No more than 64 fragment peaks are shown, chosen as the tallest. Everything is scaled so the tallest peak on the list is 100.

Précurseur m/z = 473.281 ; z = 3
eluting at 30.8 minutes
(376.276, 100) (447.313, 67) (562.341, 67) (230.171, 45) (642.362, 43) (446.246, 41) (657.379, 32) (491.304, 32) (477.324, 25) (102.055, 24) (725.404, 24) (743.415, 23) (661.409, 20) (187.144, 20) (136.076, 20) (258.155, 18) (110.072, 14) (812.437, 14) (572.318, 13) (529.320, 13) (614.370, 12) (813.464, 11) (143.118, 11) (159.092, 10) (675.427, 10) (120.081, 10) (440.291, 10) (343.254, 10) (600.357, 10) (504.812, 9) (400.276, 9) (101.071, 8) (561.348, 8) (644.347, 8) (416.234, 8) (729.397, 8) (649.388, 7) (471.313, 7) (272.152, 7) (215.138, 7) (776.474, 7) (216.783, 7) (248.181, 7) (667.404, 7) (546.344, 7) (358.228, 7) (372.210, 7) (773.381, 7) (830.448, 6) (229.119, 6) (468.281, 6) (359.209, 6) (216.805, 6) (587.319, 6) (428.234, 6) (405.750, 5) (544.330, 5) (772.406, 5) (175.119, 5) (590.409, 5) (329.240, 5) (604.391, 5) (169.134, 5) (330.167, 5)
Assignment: [+229.1629]-ESPVTLDAK[+229.1629]
Assignment confidence: confident
Modified residues: a TMT 6/10/11-plex tag on the N-terminus and a TMT 6/10/11-plex tag on K9
Share of listed intensity explained: 53%
Backbone bonds with an ion: 7 of 8
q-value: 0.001
Order taken from the database: P3-V4
Peaks accounted for: 376.276 is y1 | 447.313 is y2 | 562.341 is y3 | 230.171 is intact tag | 642.362 is b4 | 446.246 is b2 | 102.055 is imm(E) | 725.404 is b5-18 | 743.415 is b5 | 187.144 is int. TL-28 | 614.370 is a4 | 675.427 is y4 | 215.138 is int. TL | 776.474 is y5 | 229.119 is int. LD | 359.209 is b1 | 428.234 is b2-18 | 544.330 is y3-18 | 330.167 is int. TLD

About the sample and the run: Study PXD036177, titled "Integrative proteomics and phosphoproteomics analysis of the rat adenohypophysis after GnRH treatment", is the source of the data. The specimen is from Rattus norvegicus. Recorded for this sample: material: adenohypophysis; multiplexed conditions: negative control and GnRH (gonadorelin) treated. Digestion: trypsin. These are HCD spectra acquired on Q Exactive HF.